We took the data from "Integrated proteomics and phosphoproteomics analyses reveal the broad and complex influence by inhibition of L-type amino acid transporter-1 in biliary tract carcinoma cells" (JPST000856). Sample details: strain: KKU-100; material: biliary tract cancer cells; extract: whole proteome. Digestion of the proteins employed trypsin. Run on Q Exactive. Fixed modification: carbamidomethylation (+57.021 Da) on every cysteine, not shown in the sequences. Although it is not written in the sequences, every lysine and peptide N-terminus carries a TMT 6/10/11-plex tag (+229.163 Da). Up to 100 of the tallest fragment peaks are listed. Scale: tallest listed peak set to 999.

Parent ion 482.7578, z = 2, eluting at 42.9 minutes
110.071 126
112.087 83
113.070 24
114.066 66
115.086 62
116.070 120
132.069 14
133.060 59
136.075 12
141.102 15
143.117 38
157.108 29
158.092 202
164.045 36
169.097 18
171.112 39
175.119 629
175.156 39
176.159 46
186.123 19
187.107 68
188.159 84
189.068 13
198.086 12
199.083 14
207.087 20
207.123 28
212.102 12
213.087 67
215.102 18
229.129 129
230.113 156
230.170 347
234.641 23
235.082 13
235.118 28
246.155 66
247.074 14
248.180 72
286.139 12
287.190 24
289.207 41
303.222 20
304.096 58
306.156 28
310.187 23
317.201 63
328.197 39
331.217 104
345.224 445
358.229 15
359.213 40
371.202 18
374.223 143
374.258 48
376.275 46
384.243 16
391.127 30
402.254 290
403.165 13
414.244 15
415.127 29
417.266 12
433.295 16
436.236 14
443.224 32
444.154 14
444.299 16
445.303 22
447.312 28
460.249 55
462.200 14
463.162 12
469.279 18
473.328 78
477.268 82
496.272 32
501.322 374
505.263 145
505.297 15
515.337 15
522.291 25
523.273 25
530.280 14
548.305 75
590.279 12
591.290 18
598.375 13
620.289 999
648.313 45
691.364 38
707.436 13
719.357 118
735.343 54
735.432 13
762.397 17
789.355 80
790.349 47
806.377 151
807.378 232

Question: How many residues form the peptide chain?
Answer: The peptide is 7 residues long.

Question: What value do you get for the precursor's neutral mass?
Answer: Neutral mass = 2 × (m/z − 1.00728) = 963.501 Da.

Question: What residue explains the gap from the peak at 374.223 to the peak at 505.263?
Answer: The distance between the peaks is 131.040, which fits the residue mass of methionine (M), 131.040.

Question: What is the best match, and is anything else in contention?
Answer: SGMN[+0.9840]VAR (confidence 0.99)

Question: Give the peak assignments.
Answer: 112.087 [imm R-17]; 143.117 [int. VA-28]; 157.108 [y1-18]; 158.092 [y1-17]; 171.112 [int. VA]; 175.119 [y1]; 187.107 [int. N[+0.9840]V-28]; 189.068 [int. GM]; 215.102 [int. N[+0.9840]V]; 229.129 [y2-17]; 230.170 [intact tag]; 246.155 [y2]; 247.074 [int. MN[+0.9840]]; 286.139 [int. N[+0.9840]VA]; 289.207 [a1]; 304.096 [int. GMN[+0.9840]]; 317.201 [b1]; 328.197 [y3-17]; 345.224 [y3]; 374.223 [b2]; 403.165 [int. GMN[+0.9840]V]; 443.224 [y4-17]; 460.249 [y4]; 477.268 [a3]; 505.263 [b3]; 591.290 [y5]; 620.289 [b4]; 648.313 [y6]; 691.364 [a5]; 719.357 [b5]

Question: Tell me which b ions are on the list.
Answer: b1, b2, b3, b4 and b5.

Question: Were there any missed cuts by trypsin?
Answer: No.